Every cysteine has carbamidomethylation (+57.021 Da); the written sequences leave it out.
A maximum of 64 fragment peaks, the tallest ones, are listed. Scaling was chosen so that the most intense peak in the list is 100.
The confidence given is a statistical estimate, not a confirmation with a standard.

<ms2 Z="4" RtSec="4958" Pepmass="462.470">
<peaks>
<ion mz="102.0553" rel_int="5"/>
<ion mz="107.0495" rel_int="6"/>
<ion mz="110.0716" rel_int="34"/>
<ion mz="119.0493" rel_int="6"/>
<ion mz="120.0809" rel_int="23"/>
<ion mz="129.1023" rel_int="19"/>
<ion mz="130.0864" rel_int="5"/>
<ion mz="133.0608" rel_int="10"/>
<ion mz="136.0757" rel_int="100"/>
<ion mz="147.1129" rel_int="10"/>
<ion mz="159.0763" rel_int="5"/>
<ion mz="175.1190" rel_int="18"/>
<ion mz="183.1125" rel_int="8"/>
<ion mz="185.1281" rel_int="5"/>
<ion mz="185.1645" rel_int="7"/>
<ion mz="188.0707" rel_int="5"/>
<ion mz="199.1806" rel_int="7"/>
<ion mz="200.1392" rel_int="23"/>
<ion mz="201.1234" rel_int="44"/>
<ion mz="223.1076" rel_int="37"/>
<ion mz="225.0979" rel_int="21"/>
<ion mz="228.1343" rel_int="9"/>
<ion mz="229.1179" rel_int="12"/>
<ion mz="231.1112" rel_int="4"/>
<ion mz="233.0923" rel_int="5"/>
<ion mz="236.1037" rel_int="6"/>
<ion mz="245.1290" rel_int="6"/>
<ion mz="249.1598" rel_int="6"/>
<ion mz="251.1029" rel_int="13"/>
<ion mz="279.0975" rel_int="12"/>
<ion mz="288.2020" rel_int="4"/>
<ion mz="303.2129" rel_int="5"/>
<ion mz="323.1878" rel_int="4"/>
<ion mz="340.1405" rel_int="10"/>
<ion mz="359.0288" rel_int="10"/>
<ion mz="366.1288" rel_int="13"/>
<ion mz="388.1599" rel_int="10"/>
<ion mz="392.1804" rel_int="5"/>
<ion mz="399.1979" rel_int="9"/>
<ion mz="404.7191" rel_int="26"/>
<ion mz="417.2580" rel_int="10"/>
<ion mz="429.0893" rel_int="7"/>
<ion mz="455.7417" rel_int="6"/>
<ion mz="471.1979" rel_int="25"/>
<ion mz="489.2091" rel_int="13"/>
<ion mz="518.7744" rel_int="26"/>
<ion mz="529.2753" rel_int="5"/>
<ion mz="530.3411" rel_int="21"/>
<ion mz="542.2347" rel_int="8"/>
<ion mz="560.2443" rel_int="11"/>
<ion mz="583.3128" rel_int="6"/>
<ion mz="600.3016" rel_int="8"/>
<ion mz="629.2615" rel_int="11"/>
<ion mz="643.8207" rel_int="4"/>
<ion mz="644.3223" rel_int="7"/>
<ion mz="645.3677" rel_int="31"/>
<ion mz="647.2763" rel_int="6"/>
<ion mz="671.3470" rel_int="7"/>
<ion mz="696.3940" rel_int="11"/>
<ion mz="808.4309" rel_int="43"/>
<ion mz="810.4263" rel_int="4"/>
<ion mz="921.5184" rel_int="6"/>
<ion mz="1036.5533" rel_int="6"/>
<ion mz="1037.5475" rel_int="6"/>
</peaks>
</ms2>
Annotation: y1 = 175.1190, y2 = 303.2129, y3 = 417.2580, y4 = 530.3411, y5 = 645.3677, y5 2+ = 323.1878, y6 = 808.4309, y6 2+ = 404.7191, y7 = 921.5184, y8 = 1036.5533, y8 2+ = 518.7744, y9 2+ = 600.3016, y10 2+ = 643.8207, b2 = 225.0979, b3 = 388.1599, b4 = 489.2091, b5 = 560.2443, b6 = 647.2763, b4-H2O = 471.1979, b4-H2O 2+ = 236.1037, b5-H2O = 542.2347, b6-H2O = 629.2615, internal AS = 159.0763, internal LN-CO = 200.1392, internal DI-CO = 201.1234, internal SY-CO = 223.1076, internal LN = 228.1343, internal DI = 229.1179, internal SY-H2O = 233.0923, internal SY = 251.1029, internal YD = 279.0975, internal SYD = 366.1288, internal YDI = 392.1804, H immonium = 110.0716, Y immonium = 136.0757, y10 2+ iso1 = 644.3223, y8 iso1 = 1037.5475
Assignment: HSYTASYDIYDLNKR as its M+1 isotope
ID confidence: strong, 90%
Formula: C82H120N22O27
Calculated mass: 1844.8693 Da
Matched intensity: 75%
Bonds covered: 13 of 14
From protein: Dipeptidyl peptidase 4 (DPP4, P27487)
Position in protein: 126-140
Taxon: Homo sapiens
Order taken from the database: H1-S2

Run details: Source species: Homo sapiens. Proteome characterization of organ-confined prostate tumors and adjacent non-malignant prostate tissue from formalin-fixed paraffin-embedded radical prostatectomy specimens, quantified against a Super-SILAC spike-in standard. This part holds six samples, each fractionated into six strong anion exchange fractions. The proteins were cleaved with trypsin. Acquired with HCD fragmentation.